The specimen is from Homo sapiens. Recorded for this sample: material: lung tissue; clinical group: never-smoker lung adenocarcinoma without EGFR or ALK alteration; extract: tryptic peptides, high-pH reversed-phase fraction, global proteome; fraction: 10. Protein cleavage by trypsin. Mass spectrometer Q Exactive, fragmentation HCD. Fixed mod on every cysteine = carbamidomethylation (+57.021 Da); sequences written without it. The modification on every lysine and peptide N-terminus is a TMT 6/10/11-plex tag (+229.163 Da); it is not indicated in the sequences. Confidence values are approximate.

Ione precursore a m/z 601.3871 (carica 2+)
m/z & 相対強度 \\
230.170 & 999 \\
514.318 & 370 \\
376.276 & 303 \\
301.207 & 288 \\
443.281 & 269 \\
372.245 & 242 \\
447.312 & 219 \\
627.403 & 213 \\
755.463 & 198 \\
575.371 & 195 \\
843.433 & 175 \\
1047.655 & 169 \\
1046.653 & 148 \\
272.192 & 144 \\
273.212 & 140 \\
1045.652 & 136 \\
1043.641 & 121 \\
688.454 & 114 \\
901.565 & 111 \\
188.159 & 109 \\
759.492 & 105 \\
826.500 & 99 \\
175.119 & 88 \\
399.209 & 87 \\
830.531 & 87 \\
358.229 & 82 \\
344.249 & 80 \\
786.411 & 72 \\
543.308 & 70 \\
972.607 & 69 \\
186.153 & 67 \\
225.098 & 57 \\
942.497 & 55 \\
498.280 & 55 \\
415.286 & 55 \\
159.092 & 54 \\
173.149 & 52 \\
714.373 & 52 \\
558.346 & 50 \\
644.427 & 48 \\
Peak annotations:
376.276 y(1) +K
447.312 y(2) +A
575.371 y(3) +Q
688.454 y(4) +L
759.492 y(5) +A
830.531 y(6) +A
901.565 y(7) +A
301.207 b(1) +A
372.245 b(2) +A
443.281 b(3) +A
514.318 b(4) +A
627.403 b(5) +L
755.463 b(6) +Q
826.500 b(7) +A
558.346 y(3)-NH3
273.212 a(1)
344.249 a(2)
415.286 a(3)
230.170 intact tag
Putative IDs:
1. AAAALQAK	0.99
PTMs: only the fixed ones
Elemental formula: C48[13C]8H98N12[15N]2O14
Calculated mass: 1200.7596 Da
Intensity explained: 68%
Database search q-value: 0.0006
From protein: Large ribosomal subunit protein uL4 (RPL4, P36578)
Location: 357-364
Species: Homo sapiens
Neutral mass: 1200.760 Da
Stretches of unproven order: none